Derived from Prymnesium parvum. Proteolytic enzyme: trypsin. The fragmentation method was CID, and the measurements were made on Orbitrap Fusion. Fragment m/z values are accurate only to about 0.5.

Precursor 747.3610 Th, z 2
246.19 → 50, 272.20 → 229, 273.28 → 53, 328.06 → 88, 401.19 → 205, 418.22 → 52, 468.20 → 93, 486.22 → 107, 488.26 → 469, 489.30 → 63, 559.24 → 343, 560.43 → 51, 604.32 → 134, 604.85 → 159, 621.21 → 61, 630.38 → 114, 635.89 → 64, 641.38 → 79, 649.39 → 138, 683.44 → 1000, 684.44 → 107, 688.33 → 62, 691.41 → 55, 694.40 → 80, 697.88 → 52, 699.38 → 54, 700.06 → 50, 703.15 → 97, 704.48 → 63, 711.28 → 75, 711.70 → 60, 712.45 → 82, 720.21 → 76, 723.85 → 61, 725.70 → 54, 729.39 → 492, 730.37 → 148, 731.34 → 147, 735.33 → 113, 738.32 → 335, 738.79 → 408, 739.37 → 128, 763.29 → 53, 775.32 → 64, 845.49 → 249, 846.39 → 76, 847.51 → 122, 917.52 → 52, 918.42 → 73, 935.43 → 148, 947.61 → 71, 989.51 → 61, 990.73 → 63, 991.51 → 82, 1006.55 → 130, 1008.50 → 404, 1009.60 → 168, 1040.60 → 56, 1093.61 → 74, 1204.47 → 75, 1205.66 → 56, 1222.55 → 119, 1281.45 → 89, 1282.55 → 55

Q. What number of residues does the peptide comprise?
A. It has 14 residues.

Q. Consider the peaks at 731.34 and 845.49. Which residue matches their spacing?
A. The two peaks differ by 114.15; this matches asparagine (N), residue mass 114.04.

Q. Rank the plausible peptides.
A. LVDSAYNTAASEPR - secure

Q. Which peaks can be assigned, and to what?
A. 272.20 = y2; 328.06 = b3; 401.19 = y3; 468.20 = b5-H2O; 486.22 = b5; 488.26 = y4; 489.30 = y4 M+1; 559.24 = y5; 560.43 = y5 M+1; 630.38 = y6; 641.38 = y12^2+; 649.39 = b6; 731.34 = y7; 738.79 = precursor-H2O^2+; 763.29 = b7; 845.49 = y8; 917.52 = b9-H2O; 918.42 = b9-NH3; 935.43 = b9; 989.51 = b10-NH3; 991.51 = y9-NH3; 1006.55 = b10; 1008.50 = y9; 1009.60 = y9 M+1; 1093.61 = b11; 1204.47 = b12-H2O; 1222.55 = b12; 1281.45 = y12; 1282.55 = y12 M+1